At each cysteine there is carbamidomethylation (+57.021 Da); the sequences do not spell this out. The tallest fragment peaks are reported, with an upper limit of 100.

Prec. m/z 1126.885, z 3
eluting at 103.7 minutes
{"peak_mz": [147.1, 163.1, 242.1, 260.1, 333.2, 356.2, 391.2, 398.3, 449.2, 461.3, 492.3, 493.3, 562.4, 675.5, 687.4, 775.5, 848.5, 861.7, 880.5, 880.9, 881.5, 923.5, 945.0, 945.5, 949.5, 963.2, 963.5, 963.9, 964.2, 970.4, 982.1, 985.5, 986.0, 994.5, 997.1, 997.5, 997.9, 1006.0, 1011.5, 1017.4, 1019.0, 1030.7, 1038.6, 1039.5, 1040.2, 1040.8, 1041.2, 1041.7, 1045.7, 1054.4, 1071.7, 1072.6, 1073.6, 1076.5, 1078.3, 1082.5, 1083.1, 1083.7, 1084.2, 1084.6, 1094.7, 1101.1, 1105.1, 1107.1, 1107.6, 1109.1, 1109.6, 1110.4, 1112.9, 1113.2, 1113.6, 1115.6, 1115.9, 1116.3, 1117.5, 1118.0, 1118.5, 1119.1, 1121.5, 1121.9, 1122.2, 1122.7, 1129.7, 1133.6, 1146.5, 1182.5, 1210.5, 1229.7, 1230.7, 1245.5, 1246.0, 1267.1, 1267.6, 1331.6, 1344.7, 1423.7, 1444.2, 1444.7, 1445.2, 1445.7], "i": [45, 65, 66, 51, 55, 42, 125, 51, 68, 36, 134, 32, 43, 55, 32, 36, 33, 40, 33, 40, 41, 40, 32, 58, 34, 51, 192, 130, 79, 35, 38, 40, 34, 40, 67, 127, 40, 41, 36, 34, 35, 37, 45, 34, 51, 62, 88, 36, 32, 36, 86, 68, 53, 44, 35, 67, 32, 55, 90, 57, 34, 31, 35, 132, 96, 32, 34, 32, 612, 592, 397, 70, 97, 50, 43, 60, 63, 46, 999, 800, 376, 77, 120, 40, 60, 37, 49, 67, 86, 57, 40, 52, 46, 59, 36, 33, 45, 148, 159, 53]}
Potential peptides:
1. [Carbamyl]-SEMTPEELQKREEEEFNTGPLSVLTQSVK (probable, 85%)
Elemental formula: C143H232N38O54S | Calculated mass: 3377.6297 Da | Matched intensity: 13% | From protein: Small nuclear ribonucleoprotein Sm D2 (SNRPD2, P62316) | Species: Homo sapiens | Order not shown by the fragments: S1-E2, P5-E14, F16-N17, T18-G19, P20-L21, S22-V23, S27-V28
Peaks accounted for:
147.1: y1
242.1: b2-H2O
260.1: b2
333.2: y3
391.2: b3
461.3: y4
492.3: b4
493.3: b4 iso1
562.4: y5
675.5: y6
861.7: y8
880.5: b14 2+
945.0: b15 2+
963.5: y25 3+
1071.7: y10
1072.6: y10 iso1
1229.7: y12

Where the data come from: The sample originates from Homo sapiens. Protein cleavage by trypsin. The measurements used Orbitrap Fusion Lumos as the mass spectrometer and HCD for fragmentation. The fragment scans are low resolution (about ±0.5 m/z).